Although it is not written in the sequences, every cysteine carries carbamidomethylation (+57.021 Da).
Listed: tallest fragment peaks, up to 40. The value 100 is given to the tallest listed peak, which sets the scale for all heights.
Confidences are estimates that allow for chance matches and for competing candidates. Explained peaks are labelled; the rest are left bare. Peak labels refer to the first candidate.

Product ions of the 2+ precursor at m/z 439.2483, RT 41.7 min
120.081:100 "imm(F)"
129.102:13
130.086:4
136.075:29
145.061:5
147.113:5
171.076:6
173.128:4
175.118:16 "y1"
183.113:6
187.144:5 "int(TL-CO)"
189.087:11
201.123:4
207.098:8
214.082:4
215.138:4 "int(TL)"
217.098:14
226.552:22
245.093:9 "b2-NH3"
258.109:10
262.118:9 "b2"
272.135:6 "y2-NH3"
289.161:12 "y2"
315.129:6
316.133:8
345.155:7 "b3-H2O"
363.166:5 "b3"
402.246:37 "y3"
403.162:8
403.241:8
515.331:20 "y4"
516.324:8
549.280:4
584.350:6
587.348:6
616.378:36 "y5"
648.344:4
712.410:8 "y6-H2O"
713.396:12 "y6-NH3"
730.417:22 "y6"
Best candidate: FNTLINR 99%
Modifications: none; Theoretical neutral mass: 876.4818 Da; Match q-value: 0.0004; Neutral mass: 876.482 Da; Cleavage: one end was not made by the enzyme

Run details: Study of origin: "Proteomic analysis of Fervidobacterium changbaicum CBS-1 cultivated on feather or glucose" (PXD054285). This one is from Fervidobacterium changbaicum. The sample: strain: CBS-1; genome: CP026721. The peptides come from proteins digested with trypsin. The instrument was Orbitrap Exploris 480.